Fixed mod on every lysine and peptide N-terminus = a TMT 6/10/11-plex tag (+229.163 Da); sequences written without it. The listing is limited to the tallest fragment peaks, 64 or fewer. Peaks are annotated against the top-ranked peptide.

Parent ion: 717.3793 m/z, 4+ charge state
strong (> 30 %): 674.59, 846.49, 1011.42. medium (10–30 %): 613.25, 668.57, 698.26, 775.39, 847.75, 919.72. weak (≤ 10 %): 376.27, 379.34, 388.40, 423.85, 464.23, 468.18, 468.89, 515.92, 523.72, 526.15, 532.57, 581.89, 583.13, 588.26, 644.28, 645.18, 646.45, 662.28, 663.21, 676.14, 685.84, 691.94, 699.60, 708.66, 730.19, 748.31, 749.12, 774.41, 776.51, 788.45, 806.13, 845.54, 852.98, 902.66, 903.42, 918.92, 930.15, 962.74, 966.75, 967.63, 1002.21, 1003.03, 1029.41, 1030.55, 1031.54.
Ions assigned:
581.89,y8 2+
646.45,y9 2+
748.31,y11 2+
806.13,y12 2+
918.92,y14 2+
613.25,y14 3+
962.74,y15 2+
1011.42,y16 2+
674.59,y16 3+
698.26,y17 3+
662.28,b4
775.39,b5
846.49,b6
423.85,b6 2+
1030.55,b8
902.66,b15 2+
668.57,y16-H2O 3+
644.28,b4-H2O
645.18,b4-H2O isotope
663.21,b4 isotope
776.51,b5 isotope
1031.54,b8 isotope
Peptide: YAPTIAPSPEDGFEVQPLHPDK
Est. probability: 0.99
Calculated monoisotopic mass: 2865.4955 Da
Error: -2.6 ppm
Bonds covered: 10 of 21
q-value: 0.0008
Protein's organism: Homo sapiens
Measured neutral mass: 2865.488 Da
Residues whose order the peaks leave open: Y1-T4, P9-E10, G12-F13, Q16-K22

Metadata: Biological source: Homo sapiens. Biotin-labelled nuclear lysates enriched on streptavidin beads, on-bead LysC/trypsin digestion, TMT labelling, pooling, basic reversed-phase fractionation into 24 fractions; nanoLC on Accucore C18, Orbitrap Fusion with SPS-MS3 TMT quantification. Sample conditions: material: nuclear lysate; extract: streptavidin enrichment of biotin-tagged chromatin proteins. enzyme=trypsin. These are CID spectra acquired on LTQ Orbitrap. MS2 resolution: low (0.5 m/z tolerance).